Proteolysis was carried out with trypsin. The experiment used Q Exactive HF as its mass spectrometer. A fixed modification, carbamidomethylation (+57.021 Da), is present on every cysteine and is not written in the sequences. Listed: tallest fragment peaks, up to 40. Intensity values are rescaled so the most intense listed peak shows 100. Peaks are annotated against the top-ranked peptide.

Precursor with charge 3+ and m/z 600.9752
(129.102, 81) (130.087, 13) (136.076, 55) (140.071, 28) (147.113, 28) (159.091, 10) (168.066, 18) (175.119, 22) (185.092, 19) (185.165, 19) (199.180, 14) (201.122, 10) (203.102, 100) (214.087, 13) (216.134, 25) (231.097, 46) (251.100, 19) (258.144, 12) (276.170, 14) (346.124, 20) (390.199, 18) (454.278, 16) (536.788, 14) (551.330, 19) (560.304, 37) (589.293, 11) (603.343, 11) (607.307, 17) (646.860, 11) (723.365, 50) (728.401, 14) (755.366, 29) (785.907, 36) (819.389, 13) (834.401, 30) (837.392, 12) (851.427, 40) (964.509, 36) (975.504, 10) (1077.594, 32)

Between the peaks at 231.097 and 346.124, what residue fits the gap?
Peak-to-peak difference 115.027; matches aspartate (D), residue mass 115.027.

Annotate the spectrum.
m/z 147.113: y1 +K
m/z 390.199: y3 +NE
m/z 560.304: y5 +GL
m/z 723.365: y6 +Y
m/z 851.427: y7 +Q
m/z 964.509: y8 +I
m/z 1077.594: y9 +L
m/z 603.343: y10++ +K
m/z 646.860: y11++ +S
m/z 728.401: y12++ +Y
m/z 785.907: y13++ +D
m/z 231.097: b2 +TE
m/z 346.124: b3 +D
m/z 837.392: b7
m/z 129.102: y1-H2O
m/z 130.087: y1-NH3
m/z 258.144: y2-H2O
m/z 834.401: y7-NH3
m/z 819.389: b7-H2O
m/z 203.102: a2
m/z 216.134: internal SK
m/z 251.100: internal YS
m/z 136.076: immonium Y

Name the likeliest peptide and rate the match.
TEDYSKLIQYGLNEK
Probability correct: 99%
Could also be: none

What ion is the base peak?
m/z 203.102: a2, the first 2 residues (TE), charge 1+, minus CO.

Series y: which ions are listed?
y1, y3, y5, y6, y7, y8, y9, y10, y11, y12 and y13.

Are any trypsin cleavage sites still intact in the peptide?
The number of missed sites is 1: after K6.

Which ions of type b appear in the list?
b2, b3 and b7.